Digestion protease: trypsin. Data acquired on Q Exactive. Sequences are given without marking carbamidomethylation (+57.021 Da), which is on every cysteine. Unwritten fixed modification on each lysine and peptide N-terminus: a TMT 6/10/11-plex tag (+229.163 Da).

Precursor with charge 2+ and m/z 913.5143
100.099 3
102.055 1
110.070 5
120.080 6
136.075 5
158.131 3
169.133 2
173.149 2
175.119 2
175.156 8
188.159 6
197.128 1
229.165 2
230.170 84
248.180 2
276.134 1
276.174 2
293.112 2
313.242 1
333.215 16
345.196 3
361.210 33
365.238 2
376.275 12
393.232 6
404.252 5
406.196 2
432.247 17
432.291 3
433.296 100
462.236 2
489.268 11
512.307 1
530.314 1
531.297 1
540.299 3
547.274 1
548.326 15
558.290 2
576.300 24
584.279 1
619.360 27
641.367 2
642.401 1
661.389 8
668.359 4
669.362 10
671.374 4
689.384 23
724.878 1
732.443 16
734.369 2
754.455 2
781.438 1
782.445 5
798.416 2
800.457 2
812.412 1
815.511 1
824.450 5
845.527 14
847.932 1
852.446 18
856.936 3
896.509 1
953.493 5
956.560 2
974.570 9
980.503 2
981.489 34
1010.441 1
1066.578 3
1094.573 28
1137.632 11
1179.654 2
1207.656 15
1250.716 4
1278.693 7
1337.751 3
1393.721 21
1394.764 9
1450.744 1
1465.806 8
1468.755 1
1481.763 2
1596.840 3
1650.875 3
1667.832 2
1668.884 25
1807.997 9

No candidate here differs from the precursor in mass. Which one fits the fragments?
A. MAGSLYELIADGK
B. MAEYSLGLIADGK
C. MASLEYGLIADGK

(A)

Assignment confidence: firm, 99%
Peak labels: 376.275 (y1 +K), 433.296 (y2 +G), 548.326 (y3 +D), 619.360 (y4 +A), 732.443 (y5 +I), 845.527 (y6 +L), 974.570 (y7 +E), 1137.632 (y8 +Y), 1250.716 (y9 +L), 1337.751 (y10 +S), 1394.764 (y11 +G), 1465.806 (y12 +A), 361.210 (b1 +M), 432.247 (b2 +A), 489.268 (b3 +G), 576.300 (b4 +S), 689.384 (b5 +L), 852.446 (b6 +Y), 981.489 (b7 +E), 1094.573 (b8 +L), 1207.656 (b9 +I), 1278.693 (b10 +A), 1393.721 (b11 +D), 1450.744 (b12 +G), 530.314 (y3-H2O), 531.297 (y3-NH3), 956.560 (y7-H2O), 558.290 (b4-H2O), 671.374 (b5-H2O), 333.215 (a1), 404.252 (a2), 661.389 (a5), 824.450 (a6), 953.493 (a7), 1066.578 (a8), 1179.654 (a9), 293.112 (internal YE), 406.196 (internal LYE), 102.055 (E immonium), 136.075 (Y immonium), 230.170 (tag ion)